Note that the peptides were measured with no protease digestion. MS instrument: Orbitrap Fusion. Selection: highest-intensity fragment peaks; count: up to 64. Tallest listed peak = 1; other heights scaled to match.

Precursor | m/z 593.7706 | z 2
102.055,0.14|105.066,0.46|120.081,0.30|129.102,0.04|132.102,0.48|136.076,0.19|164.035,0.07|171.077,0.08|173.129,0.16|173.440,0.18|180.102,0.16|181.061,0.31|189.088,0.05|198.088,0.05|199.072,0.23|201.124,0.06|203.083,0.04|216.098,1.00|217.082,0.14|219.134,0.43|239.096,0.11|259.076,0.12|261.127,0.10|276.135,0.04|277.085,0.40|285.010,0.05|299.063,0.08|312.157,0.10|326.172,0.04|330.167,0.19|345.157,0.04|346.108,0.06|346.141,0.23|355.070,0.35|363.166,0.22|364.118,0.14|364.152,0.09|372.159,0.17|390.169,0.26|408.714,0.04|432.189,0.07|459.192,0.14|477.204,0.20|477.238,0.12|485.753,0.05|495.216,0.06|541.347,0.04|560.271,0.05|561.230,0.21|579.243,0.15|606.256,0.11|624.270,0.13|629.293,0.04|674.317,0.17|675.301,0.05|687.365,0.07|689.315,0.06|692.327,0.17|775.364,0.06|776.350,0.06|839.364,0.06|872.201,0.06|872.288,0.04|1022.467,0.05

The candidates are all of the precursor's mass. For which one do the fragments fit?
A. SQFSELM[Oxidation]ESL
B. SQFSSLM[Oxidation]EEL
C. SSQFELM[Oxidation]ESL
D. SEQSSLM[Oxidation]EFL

Chosen: A (SQFSELM[Oxidation]ESL).

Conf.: near certain, 99%
Fragment ions: 216.098 -> b(2); 132.102 -> y(1); 219.134 -> y(2); 277.085 -> internal-M[Oxidation]E; 120.081 -> imm(F); 390.169 -> internal-ELM[Oxidation]; 346.141 -> b(3)-NH3; 199.072 -> b(2)-NH3; 363.166 -> b(3); 561.230 -> b(5)-H2O; 477.204 -> y(4)-H2O; 330.167 -> y(3)-H2O; 674.317 -> b(6)-H2O; 372.159 -> internal-ELM[Oxidation]-H2O; 692.327 -> b(6); 579.243 -> b(5); 364.118 -> internal-M[Oxidation]ES; 102.055 -> imm(E); 217.082 -> internal-SE; 477.238 -> internal-FSEL; 259.076 -> internal-M[Oxidation]E-H2O; 261.127 -> internal-LM[Oxidation]; 364.152 -> internal-FSE; 432.189 -> b(4)-H2O; 839.364 -> b(7); 495.216 -> y(4); 346.108 -> internal-M[Oxidation]ES-H2O; 201.124 -> y(2)-H2O; 775.364 -> b(7)-CH4SO; 189.088 -> internal-SE-CO; 675.301 -> b(6)-NH3; 198.088 -> b(2)-H2O; 276.135 -> internal-QF; 345.157 -> b(3)-H2O